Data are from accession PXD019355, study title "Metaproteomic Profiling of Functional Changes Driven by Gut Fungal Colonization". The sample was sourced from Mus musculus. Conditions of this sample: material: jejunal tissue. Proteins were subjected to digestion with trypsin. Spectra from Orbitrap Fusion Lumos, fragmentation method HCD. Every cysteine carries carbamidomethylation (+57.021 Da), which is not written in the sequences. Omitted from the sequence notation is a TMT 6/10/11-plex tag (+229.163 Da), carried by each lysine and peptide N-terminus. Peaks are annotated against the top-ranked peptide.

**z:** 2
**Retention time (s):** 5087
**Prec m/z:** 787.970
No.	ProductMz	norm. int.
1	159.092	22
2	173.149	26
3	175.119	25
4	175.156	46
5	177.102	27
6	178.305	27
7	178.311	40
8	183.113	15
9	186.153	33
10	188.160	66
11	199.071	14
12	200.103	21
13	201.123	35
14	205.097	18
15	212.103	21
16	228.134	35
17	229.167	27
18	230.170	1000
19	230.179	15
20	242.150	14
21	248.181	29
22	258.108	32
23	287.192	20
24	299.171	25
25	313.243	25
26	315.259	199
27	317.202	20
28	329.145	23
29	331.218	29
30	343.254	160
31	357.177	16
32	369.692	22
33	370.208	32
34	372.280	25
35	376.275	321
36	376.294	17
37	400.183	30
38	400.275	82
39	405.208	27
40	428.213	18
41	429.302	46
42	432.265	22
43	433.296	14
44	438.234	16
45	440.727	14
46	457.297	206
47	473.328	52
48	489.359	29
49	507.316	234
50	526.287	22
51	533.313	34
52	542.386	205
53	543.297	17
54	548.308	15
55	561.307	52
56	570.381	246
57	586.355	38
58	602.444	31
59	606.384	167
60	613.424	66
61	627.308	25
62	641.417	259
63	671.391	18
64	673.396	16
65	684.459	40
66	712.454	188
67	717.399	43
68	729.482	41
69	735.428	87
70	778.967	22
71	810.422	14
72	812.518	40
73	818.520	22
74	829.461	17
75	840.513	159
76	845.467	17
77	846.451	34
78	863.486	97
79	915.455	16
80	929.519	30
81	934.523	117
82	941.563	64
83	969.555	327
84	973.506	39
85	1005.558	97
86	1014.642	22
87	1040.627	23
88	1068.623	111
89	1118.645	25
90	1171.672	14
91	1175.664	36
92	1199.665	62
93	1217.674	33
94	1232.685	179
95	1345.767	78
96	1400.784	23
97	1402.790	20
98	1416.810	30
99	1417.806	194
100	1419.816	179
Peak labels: 376.275 y1 +K, 507.316 y2 +M, 606.384 y3 +V, 735.428 y4 +E, 863.486 y5 +Q, 934.523 y6 +A, 1005.558 y7 +A, 1118.645 y8 +L, 1175.664 y9 +G, 1232.685 y10 +G, 343.254 b1 +I, 400.275 b2 +G, 457.297 b3 +G, 570.381 b4 +L, 641.417 b5 +A, 712.454 b6 +A, 840.513 b7 +Q, 969.555 b8 +E, 1068.623 b9 +V, 1199.665 b10 +M, 845.467 y5-H2O, 846.451 y5-NH3, 315.259 a1, 372.280 a2, 429.302 a3, 542.386 a4, 613.424 a5, 684.459 a6, 812.518 a7, 941.563 a8, 1040.627 a9, 1171.672 a10, 778.967 prec-H2O(2+), 200.103 AQ internal, 228.134 GGL internal, 242.150 GLA internal, 258.108 QE internal, 299.171 GGLA internal, 329.145 AQE internal, 357.177 QEV internal, 400.183 AAQE internal, 428.213 AQEV internal, 230.170 cleaved tag
Interpretation: IGGLAAQEVMK
Confidence: almost certain, 99%
Close rivals: none found
Elemental formula: C64[13C]8H125N15[15N]2O19S; Intensity explained: 73%; Bonds covered: 10 of 10; Specificity: one end was not made by the enzyme; Residues the ladder does not order: none